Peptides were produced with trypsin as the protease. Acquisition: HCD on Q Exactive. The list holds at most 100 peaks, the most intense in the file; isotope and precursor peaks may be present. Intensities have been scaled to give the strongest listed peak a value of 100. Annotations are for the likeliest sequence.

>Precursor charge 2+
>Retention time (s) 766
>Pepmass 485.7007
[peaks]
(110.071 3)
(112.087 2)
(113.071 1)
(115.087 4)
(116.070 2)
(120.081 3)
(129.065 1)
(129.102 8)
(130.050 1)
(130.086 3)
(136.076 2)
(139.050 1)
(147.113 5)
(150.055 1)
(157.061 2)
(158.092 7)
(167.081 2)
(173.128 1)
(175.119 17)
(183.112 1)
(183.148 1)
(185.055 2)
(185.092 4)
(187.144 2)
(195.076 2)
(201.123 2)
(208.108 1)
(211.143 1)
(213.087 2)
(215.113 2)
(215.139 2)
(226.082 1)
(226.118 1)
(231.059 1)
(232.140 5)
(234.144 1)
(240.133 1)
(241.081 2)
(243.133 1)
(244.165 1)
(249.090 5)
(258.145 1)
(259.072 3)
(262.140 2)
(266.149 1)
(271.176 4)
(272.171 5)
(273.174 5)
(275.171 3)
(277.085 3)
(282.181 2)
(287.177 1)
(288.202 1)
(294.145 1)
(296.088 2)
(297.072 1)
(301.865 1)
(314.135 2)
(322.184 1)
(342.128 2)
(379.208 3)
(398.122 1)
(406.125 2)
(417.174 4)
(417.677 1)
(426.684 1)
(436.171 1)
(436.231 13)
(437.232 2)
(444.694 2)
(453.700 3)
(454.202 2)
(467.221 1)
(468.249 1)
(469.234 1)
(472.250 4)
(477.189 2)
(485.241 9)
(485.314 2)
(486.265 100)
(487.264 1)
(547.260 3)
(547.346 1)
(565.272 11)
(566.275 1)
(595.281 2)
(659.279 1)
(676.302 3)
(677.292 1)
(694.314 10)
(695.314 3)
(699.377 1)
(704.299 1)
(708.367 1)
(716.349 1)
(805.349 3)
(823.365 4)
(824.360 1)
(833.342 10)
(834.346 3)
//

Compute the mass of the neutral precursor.
969.387 Da, the result of (m/z minus 1.00728) times 2.

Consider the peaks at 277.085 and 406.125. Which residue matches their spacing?
Here the gap is 129.040, a match for glutamate (E) with its residue mass of 129.043.

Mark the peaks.
175.119 y1 +R; 232.140 y2 +G; 379.208 y3 +F; 436.231 y4 +G; 565.272 y5 +E; 694.314 y6 +E; 823.365 y7 +E; 277.085 b2 +M(+15.99)E; 406.125 b3 +E; 158.092 y1-17; 215.113 y2-17; 547.260 y5-18; 676.302 y6-18; 677.292 y6-17; 805.349 y7-18; 213.087 b2-64; 259.072 b2-18; 342.128 b3-64; 249.090 a2; 453.700 precursor-64(2+); 477.189 precursor-17(2+); 112.087 immonium R-17; 120.081 immonium F; 437.232 y4 13C; 454.202 precursor-64(2+) 13C; 566.275 y5 13C; 695.314 y6 13C

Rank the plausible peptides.
M(+15.99)EEEGFGR
How sure: near certain, 99%

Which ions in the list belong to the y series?
y1, y2, y3, y4, y5, y6 and y7.